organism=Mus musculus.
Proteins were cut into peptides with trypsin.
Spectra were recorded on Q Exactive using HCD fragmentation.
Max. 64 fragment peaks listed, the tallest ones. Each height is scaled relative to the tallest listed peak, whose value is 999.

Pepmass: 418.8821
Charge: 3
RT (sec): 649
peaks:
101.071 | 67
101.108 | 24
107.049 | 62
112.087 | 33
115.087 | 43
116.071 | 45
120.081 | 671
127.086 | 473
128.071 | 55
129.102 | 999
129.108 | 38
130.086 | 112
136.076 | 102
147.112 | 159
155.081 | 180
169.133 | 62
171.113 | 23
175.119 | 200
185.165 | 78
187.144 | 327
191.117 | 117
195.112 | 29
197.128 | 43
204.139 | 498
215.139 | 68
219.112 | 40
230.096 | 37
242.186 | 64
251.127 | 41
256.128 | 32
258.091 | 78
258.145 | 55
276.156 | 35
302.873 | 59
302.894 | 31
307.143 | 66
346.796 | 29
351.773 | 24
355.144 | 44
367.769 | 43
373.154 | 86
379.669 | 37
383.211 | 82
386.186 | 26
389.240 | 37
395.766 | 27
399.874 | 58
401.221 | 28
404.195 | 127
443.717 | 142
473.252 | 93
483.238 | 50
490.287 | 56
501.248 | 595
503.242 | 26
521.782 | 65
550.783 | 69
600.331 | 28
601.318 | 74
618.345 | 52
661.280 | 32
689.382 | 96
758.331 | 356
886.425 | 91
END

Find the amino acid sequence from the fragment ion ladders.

Neutral precursor mass: 1253.624 Da, from m/z 418.8821 at charge 3+.

Beginning at water plus a proton (19.018), read the y ions from the C-terminus:
y1 147.112: +128.094 = K
y2 307.143: +160.031 = C(+57.02)
y3 404.195: +97.052 = P
y4 501.248: +97.053 = P
y5 661.280: +160.032 = C(+57.02)
y6 758.331: +97.051 = P
y7 886.425: +128.094 = K
From the final y ion to the full peptide (MH+): 368.21 = a stretch that the mass alone does not identify

Beginning at a proton (1.007), read the b ions from the N-terminus:
b2 155.081: +154.074 = possibly G + P (order not shown)
b3 256.128: +101.047 = T

b 256.128 plus y 886.425 differs from the neutral mass plus two protons by 113.09 = L/I

Sequence with mass gaps: {154.074}TLKPC(+57.02)PPC(+57.02)K. Leu and Ile weigh the same, so both are written L.

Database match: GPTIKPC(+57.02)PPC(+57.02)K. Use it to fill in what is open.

Gap 154.074 -> GP (154.074)
Calculated mass 1253.626 Da; observed 1253.624 Da.

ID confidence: 99%
Fragment annotation: K immonium = 101.108 | a2 = 127.086 | y1-H2O = 129.102 | y1-NH3 = 130.086 | y1 = 147.112 | b2 = 155.081 | y4++ = 251.127 | b3 = 256.128 | y2 = 307.143 | internal PC(+57.02)P = 355.144 | y6++ = 379.669 | y3-H2O = 386.186 | y10+++ = 399.874 | y3 = 404.195 | y7++ = 443.717 | y4-H2O = 483.238 | y4 = 501.248 | y9++ = 550.783 | y5 = 661.280 | y6 = 758.331 | y7 = 886.425